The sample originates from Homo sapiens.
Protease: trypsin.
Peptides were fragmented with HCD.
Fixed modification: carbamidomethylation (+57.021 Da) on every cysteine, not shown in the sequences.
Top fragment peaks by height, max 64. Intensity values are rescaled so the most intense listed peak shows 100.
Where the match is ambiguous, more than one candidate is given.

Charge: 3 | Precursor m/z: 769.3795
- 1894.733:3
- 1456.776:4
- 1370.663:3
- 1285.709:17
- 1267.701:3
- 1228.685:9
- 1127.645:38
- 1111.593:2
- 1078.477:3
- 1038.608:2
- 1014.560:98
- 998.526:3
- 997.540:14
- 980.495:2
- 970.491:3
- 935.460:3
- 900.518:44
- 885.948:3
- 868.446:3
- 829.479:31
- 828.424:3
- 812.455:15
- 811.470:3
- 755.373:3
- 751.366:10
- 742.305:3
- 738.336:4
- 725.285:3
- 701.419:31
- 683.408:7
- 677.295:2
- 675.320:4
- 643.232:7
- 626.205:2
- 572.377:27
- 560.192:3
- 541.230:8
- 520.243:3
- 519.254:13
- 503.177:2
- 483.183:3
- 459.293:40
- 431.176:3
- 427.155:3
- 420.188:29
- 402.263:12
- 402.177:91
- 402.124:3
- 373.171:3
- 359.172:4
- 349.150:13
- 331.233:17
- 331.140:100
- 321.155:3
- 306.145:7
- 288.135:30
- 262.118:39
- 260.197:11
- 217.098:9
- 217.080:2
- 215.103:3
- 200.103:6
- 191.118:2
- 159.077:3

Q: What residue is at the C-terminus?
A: Lysine [K].

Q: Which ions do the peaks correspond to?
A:
  260.20 y2
  331.23 y3
  459.29 y5
  572.38 y6
  701.42 y7
  829.48 y8
  900.52 y9
  1014.56 y10
  1127.65 y11
  1228.69 y12
  1285.71 y13
  1456.78 y15
  262.12 b2
  349.15 b3
  420.19 b4
  519.25 b5
  683.41 y7-H2O
  811.47 y8-H2O
  812.46 y8-NH3
  997.54 y10-NH3
  1267.70 y13-H2O
  828.42 y17-NH3++
  935.46 y19-NH3++
  970.49 y20-H2O++
  331.14 b3-H2O
  402.18 b4-H2O
  321.16 a3
  159.08 int SA
  200.10 int AQ
  215.10 int VD
  288.14 int FSA-H2O
  306.15 int FSA
  373.17 int SAVD
  431.18 int VDTD

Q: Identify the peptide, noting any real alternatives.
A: (carb)-AFSAVDTDGNGTINAQELGAALK
How sure: 99%

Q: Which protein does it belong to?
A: Calmodulin-like protein 5 (CALML5, Q9NZT1), residues 16 to 38.

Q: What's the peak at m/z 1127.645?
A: For m/z 1127.645, the assignment is y11: the last 11 residues (INAQELGAALK), charge 1+.

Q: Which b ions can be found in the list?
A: b2, b3, b4 and b5.

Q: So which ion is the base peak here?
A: m/z 331.140: b3-H2O, the first 3 residues (AFS), charge 1+ after loss of water.